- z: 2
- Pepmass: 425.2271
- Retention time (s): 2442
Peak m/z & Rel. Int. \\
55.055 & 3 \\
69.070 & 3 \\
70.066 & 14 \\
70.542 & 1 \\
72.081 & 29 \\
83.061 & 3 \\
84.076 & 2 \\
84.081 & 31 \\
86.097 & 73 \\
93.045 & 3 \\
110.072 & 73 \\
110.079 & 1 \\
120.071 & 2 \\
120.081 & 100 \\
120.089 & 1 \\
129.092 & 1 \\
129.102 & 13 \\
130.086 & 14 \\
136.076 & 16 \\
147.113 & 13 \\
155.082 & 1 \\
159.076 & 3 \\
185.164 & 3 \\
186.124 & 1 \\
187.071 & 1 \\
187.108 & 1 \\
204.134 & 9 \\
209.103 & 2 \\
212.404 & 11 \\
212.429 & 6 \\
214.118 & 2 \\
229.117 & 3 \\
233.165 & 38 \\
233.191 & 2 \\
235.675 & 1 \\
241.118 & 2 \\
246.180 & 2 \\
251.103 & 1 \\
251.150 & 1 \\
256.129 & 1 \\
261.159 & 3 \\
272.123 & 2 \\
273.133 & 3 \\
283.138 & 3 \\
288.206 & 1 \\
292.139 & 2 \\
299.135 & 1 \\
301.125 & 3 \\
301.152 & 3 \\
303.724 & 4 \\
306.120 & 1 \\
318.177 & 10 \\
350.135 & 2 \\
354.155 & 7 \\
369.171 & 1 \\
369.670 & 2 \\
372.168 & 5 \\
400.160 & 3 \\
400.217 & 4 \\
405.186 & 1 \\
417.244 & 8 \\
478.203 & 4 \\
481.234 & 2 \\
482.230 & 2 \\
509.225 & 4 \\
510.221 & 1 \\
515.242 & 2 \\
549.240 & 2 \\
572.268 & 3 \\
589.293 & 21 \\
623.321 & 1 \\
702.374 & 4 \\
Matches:
1. FLGDVNGK: 0.99
Chemical formula: C38H60N10O12
Monoisotopic mass: 848.4392 Da
Mass error: +0.5 ppm
Cleavages seen: 6 of 7
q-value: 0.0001
Neutral mass: 848.440 Da
Stretches of unproven order: V5-N6
Fragment ions:
| m/z | ion |
|---|---|
| 72.08 | V immonium |
| 84.08 | K-NH3 immonium |
| 86.10 | L/I immonium |
| 120.08 | F immonium |
| 129.10 | y1-H2O |
| 130.09 | y1-NH3 |
| 147.11 | y1 |
| 186.12 | y2-H2O |
| 187.11 | y2-NH3 |
| 204.13 | y2 |
| 214.12 | internal-VN |
| 233.17 | a2 |
| 261.16 | b2 |
| 272.12 | internal-GDV |
| 301.15 | y3-NH3 |
| 318.18 | b3 |
| 400.22 | y4-NH3 |
| 417.24 | y4 |
| 515.24 | y5-NH3 |
| 572.27 | y6-NH3 |
| 589.29 | y6 |
| 702.37 | y7 |

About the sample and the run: Taxon: Fructobacillus tropaeoli. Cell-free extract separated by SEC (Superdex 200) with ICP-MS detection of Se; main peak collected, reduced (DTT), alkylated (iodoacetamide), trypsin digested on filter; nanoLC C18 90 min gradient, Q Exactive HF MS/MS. Recorded for this sample: strain: CRL 2034; material: cell-free extract; medium: MRSf; time: 24 h growth; extract: size-exclusion chromatography selenium peak fraction, trypsin digest. Proteolysis: trypsin. Instrument used: Q Exactive HF. Fragmentation used: HCD.